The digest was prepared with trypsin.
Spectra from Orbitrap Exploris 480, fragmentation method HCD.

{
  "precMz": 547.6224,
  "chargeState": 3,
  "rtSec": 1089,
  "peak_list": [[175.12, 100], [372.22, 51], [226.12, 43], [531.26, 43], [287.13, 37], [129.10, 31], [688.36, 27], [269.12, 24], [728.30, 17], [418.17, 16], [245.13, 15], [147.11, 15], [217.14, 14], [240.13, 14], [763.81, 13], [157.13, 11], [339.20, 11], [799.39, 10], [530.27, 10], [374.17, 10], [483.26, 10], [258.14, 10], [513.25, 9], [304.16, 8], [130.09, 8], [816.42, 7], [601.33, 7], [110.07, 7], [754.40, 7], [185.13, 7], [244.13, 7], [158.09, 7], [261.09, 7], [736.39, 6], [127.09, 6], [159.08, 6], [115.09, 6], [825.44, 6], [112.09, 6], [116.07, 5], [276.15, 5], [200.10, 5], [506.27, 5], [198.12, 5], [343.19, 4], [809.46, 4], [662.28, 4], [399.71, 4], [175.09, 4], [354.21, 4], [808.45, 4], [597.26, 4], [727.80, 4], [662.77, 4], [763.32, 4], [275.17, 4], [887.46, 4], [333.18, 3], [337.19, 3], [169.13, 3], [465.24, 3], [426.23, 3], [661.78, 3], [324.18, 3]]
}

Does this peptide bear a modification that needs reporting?
No reportable modification.

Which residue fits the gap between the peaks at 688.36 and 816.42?
Between the peaks lies a gap of 128.06, matching glutamine (Q), for which the residue mass is 128.06.

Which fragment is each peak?
147.11 (y1 +K), 275.17 (y2 +Q), 372.22 (y3 +P), 601.33 (y5 +TQ), 688.36 (y6 +S), 816.42 (y7 +Q), 887.46 (y8 +A), 258.14 (b2 +EK), 483.26 (b4 +PQ), 754.40 (b7 +ISA), 825.44 (b8 +A), 129.10 (y1-H2O), 130.09 (y1-NH3), 354.21 (y3-H2O), 799.39 (y7-NH3), 399.71 (y7-H2O++), 240.13 (b2-H2O), 337.19 (b3-H2O), 465.24 (b4-H2O), 333.18 (b6-H2O++), 736.39 (b7-H2O), 269.12 (internal AQS-H2O), 287.13 (internal AQS), 339.20 (internal PQI), 343.19 (internal ISAA), 426.23 (internal PQIS)

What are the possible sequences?
EKPQISAAQSTQPQK (confidence 0.99)

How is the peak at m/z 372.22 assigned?
m/z 372.22 corresponds to y3, i.e. the last 3 residues (PQK), charge 1+.

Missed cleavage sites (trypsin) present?
Missed cleavages: none.